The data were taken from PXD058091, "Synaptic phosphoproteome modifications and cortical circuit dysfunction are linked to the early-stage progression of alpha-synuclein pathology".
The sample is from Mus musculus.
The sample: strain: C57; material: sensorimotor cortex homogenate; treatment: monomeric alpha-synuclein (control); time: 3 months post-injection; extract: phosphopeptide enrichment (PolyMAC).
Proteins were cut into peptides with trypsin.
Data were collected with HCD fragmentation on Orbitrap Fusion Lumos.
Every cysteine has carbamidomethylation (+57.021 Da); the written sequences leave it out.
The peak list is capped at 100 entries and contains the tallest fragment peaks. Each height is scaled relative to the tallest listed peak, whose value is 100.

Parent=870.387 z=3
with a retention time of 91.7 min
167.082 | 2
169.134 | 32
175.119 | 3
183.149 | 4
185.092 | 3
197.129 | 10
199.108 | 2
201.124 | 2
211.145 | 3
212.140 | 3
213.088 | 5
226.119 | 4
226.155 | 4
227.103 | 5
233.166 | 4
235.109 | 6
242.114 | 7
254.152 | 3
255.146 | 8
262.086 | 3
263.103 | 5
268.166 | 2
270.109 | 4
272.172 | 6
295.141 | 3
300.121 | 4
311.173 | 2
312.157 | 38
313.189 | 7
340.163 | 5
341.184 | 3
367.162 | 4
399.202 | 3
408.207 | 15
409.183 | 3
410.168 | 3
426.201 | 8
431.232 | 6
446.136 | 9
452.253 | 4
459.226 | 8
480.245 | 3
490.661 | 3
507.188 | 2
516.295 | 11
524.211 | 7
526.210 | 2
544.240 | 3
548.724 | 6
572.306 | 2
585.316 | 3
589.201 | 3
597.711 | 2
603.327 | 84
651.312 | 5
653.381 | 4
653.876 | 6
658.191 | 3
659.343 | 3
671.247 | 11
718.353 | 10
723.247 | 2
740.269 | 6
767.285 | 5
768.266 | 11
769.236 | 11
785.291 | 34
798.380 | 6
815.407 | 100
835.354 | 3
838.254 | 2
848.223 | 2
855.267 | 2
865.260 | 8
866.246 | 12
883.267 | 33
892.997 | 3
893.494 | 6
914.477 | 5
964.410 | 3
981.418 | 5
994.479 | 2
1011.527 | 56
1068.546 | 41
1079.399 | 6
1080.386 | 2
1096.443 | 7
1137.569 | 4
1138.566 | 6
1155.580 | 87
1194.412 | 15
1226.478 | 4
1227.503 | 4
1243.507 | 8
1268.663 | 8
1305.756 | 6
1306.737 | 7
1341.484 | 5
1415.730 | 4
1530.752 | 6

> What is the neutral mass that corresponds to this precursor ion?
Neutral mass: 2608.139 Da; formula: (m/z − 1.00728) × 3.

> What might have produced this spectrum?
1. TCDS[+79.9663]PQNPVDFISGPVPDSPFPR - strong, 95%

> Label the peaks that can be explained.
{"internal-SP-H2O": 167.082, "internal-PV-CO": 169.134, "y1": 175.119, "internal-SP": 185.092, "internal-PV": 197.129, "internal-IS": 201.124, "internal-PD": 213.088, "internal-PQ": 226.119, "internal-DF-CO": 235.109, "internal-SGP": 242.114, "internal-GPV": 254.152, "y2-NH3": 255.146, "b2": 262.086, "internal-DF": 263.103, "y2": 272.172, "internal-PDS": 300.121, "internal-NPV": 311.173, "internal-PVD": 312.157, "internal-PQN": 340.163, "internal-SGPV": 341.184, "y7-H2O++": 399.202, "y7++": 408.207, "internal-NPVD": 426.201, "b4-H3PO4": 446.136, "internal-PVDF": 459.226, "y4": 516.295, "internal-PDSPF": 544.240, "internal-PVDFI": 572.306, "y5-H2O": 585.316, "y5": 603.327, "internal-PQNPVD": 651.312, "internal-PVDFIS": 659.343, "b6-H3PO4": 671.247, "y6": 718.353, "b7-H3PO4": 785.291, "y7-NH3": 798.380, "y7": 815.407, "a7": 855.267, "b7-H2O": 865.260, "b7-NH3": 866.246, "b7": 883.267, "y8": 914.477, "b9-H3PO4": 981.418, "y9": 1011.527, "y10": 1068.546, "b9": 1079.399, "b10-H3PO4": 1096.443, "y11-H2O": 1137.569, "y11-NH3": 1138.566, "y11": 1155.580, "b10": 1194.412, "b11-H3PO4": 1243.507, "y12": 1268.663, "b11": 1341.484, "y13": 1415.730, "y14": 1530.752}

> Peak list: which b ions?
b2, b7, b9, b10 and b11.